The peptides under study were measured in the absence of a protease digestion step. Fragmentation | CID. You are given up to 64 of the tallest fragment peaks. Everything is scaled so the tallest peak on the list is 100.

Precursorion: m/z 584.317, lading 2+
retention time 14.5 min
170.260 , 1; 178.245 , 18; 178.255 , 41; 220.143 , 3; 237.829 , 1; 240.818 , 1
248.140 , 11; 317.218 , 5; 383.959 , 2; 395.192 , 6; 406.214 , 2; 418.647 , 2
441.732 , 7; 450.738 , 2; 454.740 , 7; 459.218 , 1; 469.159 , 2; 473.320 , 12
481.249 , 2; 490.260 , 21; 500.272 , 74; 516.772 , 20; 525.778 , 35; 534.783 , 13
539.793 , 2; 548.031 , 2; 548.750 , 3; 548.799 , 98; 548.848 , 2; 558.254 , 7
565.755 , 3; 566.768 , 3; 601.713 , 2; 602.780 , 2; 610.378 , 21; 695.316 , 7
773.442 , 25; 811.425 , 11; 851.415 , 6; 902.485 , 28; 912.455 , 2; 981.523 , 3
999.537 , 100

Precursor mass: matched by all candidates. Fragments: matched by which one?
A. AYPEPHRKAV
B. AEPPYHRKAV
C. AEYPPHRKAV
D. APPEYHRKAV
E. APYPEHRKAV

D, which is APPEYHRKAV. Match counts for b and y ions: 9 for A, 11 for B, 9 for C, 14 for D and 11 for E.

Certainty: near certain
Fragment annotation: 317.218 (y3), 473.320 (y4), 610.378 (y5), 773.442 (y6), 902.485 (y7), 999.537 (y8), 500.272 (y8^2), 548.799 (y9^2), 395.192 (b4), 558.254 (b5), 695.316 (b6), 851.415 (b7), 490.260 (b8^2), 525.778 (b9^2), 981.523 (y8-H2O), 539.793 (y9-H2O^2), 248.140 (b3-H2O), 481.249 (b8-H2O^2), 516.772 (b9-H2O^2), 811.425 (internal-PEYHRK)